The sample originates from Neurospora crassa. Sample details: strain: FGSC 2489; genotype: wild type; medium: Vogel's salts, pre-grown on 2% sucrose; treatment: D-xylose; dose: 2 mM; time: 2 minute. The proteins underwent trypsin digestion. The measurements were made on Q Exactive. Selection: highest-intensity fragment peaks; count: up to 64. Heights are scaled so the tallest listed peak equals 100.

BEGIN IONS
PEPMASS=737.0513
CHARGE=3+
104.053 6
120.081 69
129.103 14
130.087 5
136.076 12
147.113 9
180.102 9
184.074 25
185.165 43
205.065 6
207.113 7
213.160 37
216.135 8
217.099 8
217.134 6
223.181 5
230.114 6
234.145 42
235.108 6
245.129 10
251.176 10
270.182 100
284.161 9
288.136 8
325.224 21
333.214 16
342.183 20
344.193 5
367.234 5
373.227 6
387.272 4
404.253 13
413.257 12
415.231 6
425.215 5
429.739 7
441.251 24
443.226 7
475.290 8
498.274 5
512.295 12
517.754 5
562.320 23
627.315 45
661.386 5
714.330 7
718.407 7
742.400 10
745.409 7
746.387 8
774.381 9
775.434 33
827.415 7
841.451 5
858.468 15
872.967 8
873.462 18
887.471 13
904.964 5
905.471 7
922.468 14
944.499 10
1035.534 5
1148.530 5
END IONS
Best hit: VLGMPPFVADFLM(ox)GGVSAAVSK
Match probability: 99%
Also possible: none
Molecular formula: C101H161N23O28S2; Precursor mass error: -0.1 ppm; Share of listed intensity explained: 70%; Cleavages seen: 17 of 21; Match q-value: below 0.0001; Protein: ADP,ATP carrier protein (aac, P02723); Protein positions: 7-28
Assigned peaks:
m/z 104.05: immonium M
m/z 120.08: immonium F
m/z 129.10: y1-H2O
m/z 130.09: y1-NH3
m/z 147.11: y1
m/z 185.17: a2
m/z 205.07: M(ox)G internal
m/z 213.16: b2
m/z 216.14: y2-H2O
m/z 217.13: PF-CO internal
m/z 230.11: SAA internal
m/z 234.15: y2
m/z 245.13: PF internal
m/z 270.18: b3
m/z 333.21: y3
m/z 342.18: PPF internal
m/z 404.25: y4
m/z 415.23: PFVA internal
m/z 441.25: PPFV internal
m/z 475.29: y5
m/z 498.27: b5
m/z 562.32: y6
m/z 627.32: PPFVAD internal
m/z 661.39: y7
m/z 718.41: y8
m/z 742.40: b7
m/z 775.43: y9
m/z 841.45: b8
m/z 858.47: y10-CH4SO
m/z 872.97: y18-CH4SO++
m/z 904.96: y18++
m/z 905.47: y18++ 13C
m/z 922.47: y10
m/z 1035.53: y11